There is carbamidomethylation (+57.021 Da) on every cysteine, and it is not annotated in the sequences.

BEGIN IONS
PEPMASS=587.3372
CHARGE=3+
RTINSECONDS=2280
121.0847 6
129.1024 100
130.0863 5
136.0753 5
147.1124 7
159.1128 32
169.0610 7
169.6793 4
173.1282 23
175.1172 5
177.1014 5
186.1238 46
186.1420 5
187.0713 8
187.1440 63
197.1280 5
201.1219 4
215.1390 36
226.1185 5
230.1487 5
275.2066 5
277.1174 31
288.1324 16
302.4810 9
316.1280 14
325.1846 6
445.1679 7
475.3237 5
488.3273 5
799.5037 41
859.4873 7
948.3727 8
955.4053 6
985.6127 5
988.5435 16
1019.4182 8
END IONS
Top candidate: EGFELTVGKPQVVTKK
Chance of being right: 90%
Theoretical neutral mass: 1758.9880 Da | Explained intensity: 35% | Bonds covered: 5 of 15 | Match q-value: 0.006 | Protein match: Translational GTPase TypA (typA, A0ACD4B2Q7) | Precursor neutral mass: 1758.990 Da | Residues whose order the peaks leave open: E1-G2, F3-K9, P10-V12, V13-T14
Assignments: 129.1024 (y1-H2O+); 130.0863 (y1-NH3+); 147.1124 (y1+); 169.0610 (b2-H2O+); 187.0713 (b2+); 275.2066 (y2+); 316.1280 (b3-H2O+); 445.1679 (b4-H2O+); 475.3237 (y4+); 799.5037 (y7+)

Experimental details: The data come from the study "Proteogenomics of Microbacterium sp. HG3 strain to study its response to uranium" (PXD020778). The sample was taken from Microbacterium sp. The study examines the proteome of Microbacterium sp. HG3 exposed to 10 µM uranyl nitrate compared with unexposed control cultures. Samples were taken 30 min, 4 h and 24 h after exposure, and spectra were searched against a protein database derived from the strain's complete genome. Conditions of this sample: strain: HG3. The protease here was trypsin. Run on Q Exactive HF.